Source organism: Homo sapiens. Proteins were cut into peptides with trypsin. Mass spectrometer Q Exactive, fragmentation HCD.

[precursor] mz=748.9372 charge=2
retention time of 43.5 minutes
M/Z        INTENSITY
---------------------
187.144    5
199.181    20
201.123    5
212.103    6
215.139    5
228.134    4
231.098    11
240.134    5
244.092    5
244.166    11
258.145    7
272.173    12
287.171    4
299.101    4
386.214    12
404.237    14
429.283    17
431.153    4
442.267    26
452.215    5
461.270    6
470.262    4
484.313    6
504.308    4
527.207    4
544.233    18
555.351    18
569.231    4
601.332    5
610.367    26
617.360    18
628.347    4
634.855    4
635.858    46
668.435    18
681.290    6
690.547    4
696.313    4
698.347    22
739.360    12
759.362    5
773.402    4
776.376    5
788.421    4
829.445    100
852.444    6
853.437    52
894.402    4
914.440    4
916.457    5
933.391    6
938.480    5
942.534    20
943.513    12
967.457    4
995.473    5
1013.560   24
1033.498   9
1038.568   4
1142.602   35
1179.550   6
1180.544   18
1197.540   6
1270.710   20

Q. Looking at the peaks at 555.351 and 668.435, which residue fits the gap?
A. The spacing comes out at 113.084. That corresponds to leucine or isoleucine (L/I), residue mass 113.084.

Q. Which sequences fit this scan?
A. IIKEALPDGVNISK
Chance of being right: 99%

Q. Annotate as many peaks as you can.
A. 199.181 -> a2, 201.123 -> IS internal, 228.134 -> NI internal, 240.134 -> KE-H2O internal, 258.145 -> KE internal, 442.267 -> IKEA internal, 461.270 -> y4, 484.313 -> b4, 555.351 -> b5, 617.360 -> y6, 635.858 -> y12(2+), 668.435 -> b6, 829.445 -> y8, 942.534 -> y9, 1013.560 -> y10, 1142.602 -> y11, 1270.710 -> y12

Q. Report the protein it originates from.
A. DNA polymerase epsilon subunit 3 (POLE3, Q9NRF9), residues 18 to 31.

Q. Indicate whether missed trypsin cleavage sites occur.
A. Cleavage did not occur after K3; the total is 1.

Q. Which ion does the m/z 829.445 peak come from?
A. m/z 829.445 is y8: the last 8 residues (PDGVNISK), charge 1+.

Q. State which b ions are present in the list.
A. b4, b5 and b6.